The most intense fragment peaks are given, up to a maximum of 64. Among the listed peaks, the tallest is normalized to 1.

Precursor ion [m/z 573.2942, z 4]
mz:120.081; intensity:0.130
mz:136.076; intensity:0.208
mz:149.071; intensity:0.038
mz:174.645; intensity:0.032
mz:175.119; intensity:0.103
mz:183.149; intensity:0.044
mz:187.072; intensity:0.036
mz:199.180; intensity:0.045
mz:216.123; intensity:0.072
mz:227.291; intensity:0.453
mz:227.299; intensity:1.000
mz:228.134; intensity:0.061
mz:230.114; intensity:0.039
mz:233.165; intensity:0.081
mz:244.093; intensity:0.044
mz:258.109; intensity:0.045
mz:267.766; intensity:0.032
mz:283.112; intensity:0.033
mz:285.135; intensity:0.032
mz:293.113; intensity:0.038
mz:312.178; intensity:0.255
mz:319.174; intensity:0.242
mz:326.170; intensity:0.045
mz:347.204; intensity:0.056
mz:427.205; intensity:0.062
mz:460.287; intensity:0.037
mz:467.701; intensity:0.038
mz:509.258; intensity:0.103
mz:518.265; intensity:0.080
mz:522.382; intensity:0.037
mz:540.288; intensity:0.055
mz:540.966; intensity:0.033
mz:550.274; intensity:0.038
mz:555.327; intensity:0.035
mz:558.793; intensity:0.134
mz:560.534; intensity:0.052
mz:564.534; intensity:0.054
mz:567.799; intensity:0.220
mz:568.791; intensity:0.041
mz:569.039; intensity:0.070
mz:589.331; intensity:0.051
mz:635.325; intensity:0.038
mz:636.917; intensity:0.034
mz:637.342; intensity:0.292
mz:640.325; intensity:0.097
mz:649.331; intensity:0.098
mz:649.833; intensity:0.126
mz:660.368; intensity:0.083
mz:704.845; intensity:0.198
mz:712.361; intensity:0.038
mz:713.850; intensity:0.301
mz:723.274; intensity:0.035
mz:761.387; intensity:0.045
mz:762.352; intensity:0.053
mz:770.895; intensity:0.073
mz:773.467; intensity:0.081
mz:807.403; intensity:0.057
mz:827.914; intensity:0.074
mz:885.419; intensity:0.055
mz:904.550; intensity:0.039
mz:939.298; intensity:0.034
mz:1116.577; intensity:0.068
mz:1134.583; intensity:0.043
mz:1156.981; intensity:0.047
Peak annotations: 713.850: b12^2; 637.342: y5; 312.178: y2; 319.174: y5^2; 567.799: b10^2; 136.076: immonium Y; 704.845: b12-H2O^2; 558.793: b10-H2O^2; 649.833: b11^2 isotope; 509.258: b9-H2O^2; 175.119: y1; 649.331: b11^2; 640.325: b11-H2O^2; 518.265: b9^2; 569.039: precursor-NH3^4; 1116.577: b10-H2O; 427.205: y3; 228.134: LN internal; 540.288: y4; 258.109: b3; 326.170: PLD internal; 761.387: b13-H2O^2; 1134.583: b10; 568.791: precursor-H2O^4; 230.114: a3; 293.113: YE internal; 187.072: b2
First choice: EGAIHREELVYELNPLDHR, secure, 99%
Error: -1.1 ppm | Share of listed intensity explained: 49% | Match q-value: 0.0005
Probably co-isolated: TQEQLALEM[Oxidation]AELTAR/3 at m/z 573.96, with 347.204: y3; 460.287: y4; 589.331: y5; 660.368: y6; 807.403: y7

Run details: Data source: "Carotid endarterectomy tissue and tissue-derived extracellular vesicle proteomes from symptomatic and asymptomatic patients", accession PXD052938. The biological source of the sample is Homo sapiens. Cleaved with trypsin. Acquisition details: instrument Orbitrap Exploris 480, fragmentation HCD.